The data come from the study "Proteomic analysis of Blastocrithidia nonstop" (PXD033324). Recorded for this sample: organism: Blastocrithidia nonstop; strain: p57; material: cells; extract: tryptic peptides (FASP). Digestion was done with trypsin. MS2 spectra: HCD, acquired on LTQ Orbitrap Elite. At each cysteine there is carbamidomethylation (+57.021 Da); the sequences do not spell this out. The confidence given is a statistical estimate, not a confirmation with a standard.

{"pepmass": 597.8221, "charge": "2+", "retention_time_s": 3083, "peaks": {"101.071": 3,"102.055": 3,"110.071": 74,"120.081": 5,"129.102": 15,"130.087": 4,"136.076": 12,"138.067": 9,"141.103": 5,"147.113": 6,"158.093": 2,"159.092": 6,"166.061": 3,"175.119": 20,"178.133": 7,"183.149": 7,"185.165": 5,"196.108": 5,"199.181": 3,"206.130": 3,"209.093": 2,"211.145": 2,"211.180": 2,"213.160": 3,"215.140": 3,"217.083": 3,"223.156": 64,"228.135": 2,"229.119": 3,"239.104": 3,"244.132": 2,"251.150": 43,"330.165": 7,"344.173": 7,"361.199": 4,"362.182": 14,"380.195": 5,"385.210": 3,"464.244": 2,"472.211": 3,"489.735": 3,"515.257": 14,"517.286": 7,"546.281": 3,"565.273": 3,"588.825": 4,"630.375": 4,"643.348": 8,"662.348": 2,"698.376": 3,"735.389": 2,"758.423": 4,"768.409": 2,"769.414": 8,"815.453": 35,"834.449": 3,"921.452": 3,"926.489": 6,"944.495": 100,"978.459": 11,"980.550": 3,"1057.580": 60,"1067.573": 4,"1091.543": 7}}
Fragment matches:
m/z 175.119: y1
m/z 361.199: y2
m/z 517.286: y4
m/z 630.375: y5
m/z 758.423: y6
m/z 815.453: y7
m/z 944.495: y8
m/z 1057.580: y9
m/z 251.150: b2
m/z 380.195: b3
m/z 565.273: b5
m/z 834.449: b8
m/z 158.093: y1-NH3
m/z 344.173: y2-NH3
m/z 926.489: y8-H2O
m/z 464.244: y8-NH3(2+)
m/z 362.182: b3-H2O
m/z 223.156: a2
m/z 588.825: prec-H2O(2+)
m/z 101.071: imm(Q)
m/z 102.055: imm(E)
m/z 110.071: imm(H)
m/z 159.092: imm(W)
What it could be:
1. HLEGQLGVWR | 0.99
PTMs: none
Molecular formula: C54H83N17O14
Precursor error: -0.7 ppm
Matched intensity: 70%
Cleavages seen: 8 of 9
Precursor neutral mass: 1193.630 Da